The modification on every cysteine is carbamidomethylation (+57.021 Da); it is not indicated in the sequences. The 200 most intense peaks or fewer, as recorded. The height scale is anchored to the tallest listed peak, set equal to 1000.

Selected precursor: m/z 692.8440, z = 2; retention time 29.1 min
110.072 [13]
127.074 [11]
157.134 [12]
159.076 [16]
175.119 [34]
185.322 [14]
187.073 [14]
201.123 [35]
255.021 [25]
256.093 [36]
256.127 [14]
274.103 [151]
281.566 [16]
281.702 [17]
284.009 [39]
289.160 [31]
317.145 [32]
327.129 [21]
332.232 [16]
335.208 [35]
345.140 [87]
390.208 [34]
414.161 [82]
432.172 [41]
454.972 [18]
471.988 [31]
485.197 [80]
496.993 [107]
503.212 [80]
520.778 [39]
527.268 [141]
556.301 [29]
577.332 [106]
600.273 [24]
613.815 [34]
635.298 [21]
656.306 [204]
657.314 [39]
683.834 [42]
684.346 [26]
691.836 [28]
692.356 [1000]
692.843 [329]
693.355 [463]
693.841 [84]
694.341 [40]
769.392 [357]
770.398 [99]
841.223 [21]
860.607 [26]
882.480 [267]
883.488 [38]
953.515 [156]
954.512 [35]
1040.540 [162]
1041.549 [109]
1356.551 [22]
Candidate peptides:
1) ASDASAIIEHTNR (prob. 99%)
Elemental formula: C56H93N19O22
Monoisotopic mass: 1383.6743 Da
Precursor mass error: -0.6 ppm
Protein's organism: Homo sapiens
Measured neutral mass: 1383.673 Da
Residues whose order the peaks leave open: A1-S2
Fragment matches:
769.392 → y6
692.843 → prec++
882.480 → y7
656.306 → y5
1040.540 → y9
953.515 → y8
274.103 → b3
527.268 → y4
1041.549 → y9 isotope
770.398 → y6 isotope
345.140 → b4
414.161 → b5-H2O
485.197 → b6-H2O
503.212 → b6
683.834 → prec-H2O++
432.172 → b5
520.778 → y9++
657.314 → y5 isotope
883.488 → y7 isotope
256.093 → b3-H2O
954.512 → y8 isotope
390.208 → y3
613.815 → y11++
175.119 → y1
317.145 → a4
289.160 → y2
556.301 → y10++
327.129 → b4-H2O
159.076 → b2
187.073 → int(DA)
110.072 → Imm-H

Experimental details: The sample was obtained from Homo sapiens. Note that fragmentation was by HCD.